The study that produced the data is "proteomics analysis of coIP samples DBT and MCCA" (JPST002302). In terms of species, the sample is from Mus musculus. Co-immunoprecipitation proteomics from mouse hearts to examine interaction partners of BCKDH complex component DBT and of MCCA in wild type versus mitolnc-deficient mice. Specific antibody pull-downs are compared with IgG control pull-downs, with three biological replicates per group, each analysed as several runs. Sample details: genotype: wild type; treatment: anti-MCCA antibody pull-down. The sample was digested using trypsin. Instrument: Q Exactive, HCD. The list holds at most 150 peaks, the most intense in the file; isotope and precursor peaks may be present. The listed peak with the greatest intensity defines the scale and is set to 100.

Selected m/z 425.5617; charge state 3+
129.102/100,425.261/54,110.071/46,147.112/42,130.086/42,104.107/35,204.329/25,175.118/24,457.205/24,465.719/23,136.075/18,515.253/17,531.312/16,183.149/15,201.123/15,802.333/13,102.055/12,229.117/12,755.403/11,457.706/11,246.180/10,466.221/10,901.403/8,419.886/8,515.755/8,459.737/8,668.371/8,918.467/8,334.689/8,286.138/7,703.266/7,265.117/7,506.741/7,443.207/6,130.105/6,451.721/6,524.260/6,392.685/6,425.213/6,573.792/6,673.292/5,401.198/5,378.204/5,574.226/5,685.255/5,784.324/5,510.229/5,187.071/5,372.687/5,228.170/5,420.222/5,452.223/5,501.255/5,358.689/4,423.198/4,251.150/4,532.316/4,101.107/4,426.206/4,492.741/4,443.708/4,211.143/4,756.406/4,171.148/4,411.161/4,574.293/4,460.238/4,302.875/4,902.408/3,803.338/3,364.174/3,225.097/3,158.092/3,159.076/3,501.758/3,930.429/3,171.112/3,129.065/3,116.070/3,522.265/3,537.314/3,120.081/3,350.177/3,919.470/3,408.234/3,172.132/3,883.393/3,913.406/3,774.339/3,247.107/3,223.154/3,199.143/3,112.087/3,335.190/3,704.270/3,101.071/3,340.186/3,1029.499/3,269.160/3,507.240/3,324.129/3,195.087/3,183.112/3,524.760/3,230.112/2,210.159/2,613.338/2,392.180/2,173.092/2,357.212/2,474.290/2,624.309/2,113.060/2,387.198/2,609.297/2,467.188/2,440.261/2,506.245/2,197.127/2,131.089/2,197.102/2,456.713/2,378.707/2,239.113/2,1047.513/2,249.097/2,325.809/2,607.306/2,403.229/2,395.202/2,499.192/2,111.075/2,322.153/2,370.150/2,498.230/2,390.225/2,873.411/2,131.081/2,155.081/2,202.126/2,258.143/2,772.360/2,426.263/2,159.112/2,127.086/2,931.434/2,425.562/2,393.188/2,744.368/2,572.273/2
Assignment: KVEYSHGEVVK - 99%
Calculated mass: 1273.6667 Da
Precursor mass error: -2.6 ppm
Intensity explained: 62%
Precursor neutral mass: 1273.663 Da
Order taken from the database: none
Labelled peaks: [(101.107, "a1"), (102.055, "imm E"), (110.071, "imm H"), (111.075, "imm H+i"), (129.102, "y1-H2O"), (130.086, "y1-NH3"), (130.105, "y1-H2O+i"), (131.089, "y1-NH3+i"), (136.075, "imm Y"), (147.112, "y1"), (159.076, "int(GE-CO)"), (171.148, "int(VV-CO)"), (187.071, "int(GE)"), (195.087, "int(HG)"), (197.102, "int(SH-CO)"), (199.143, "int(VV)"), (201.123, "int(VE-CO)"), (202.126, "int(VE-CO)+i"), (210.159, "b2-H2O"), (211.143, "b2-NH3"), (225.097, "int(SH)"), (228.170, "b2"), (229.117, "int(VE)"), (246.180, "y2"), (286.138, "int(GEV)"), (324.129, "int(HGE)"), (334.689, "y6²⁺"), (335.190, "y6²⁺+i"), (340.186, "b3-NH3"), (357.212, "b3"), (364.174, "b6-NH3²⁺"), (372.687, "b6²⁺"), (378.204, "y7²⁺"), (378.707, "y7²⁺+i"), (392.180, "int(VEY)"), (392.685, "b7-NH3²⁺"), (393.188, "b7-NH3²⁺+i"), (401.198, "b7²⁺"), (411.161, "int(SHGE)"), (419.886, "precursor-NH3³⁺"), (420.222, "precursor-NH3³⁺+i"), (423.198, "int(HGEV)"), (425.562, "precursor³⁺"), (456.713, "b8-H2O²⁺"), (457.205, "b8-NH3²⁺"), (457.706, "b8-NH3²⁺+i"), (459.737, "y8²⁺"), (460.238, "y8²⁺+i"), (465.719, "b8²⁺"), (466.221, "b8²⁺+i"), (474.290, "y4"), (506.245, "b9-H2O²⁺"), (506.741, "b9-NH3²⁺"), (507.240, "b9-NH3²⁺+i"), (515.253, "b9²⁺"), (515.755, "b9²⁺+i"), (524.260, "y9²⁺"), (524.760, "y9²⁺+i"), (531.312, "y5"), (532.316, "y5+i"), (573.792, "y10²⁺"), (574.293, "y10²⁺+i"), (607.306, "b5"), (668.371, "y6"), (744.368, "b6"), (755.403, "y7"), (756.406, "y7+i"), (913.406, "b8-NH3"), (918.467, "y8"), (919.470, "y8+i"), (930.429, "b8"), (931.434, "b8+i"), (1029.499, "b9"), (1047.513, "y9")]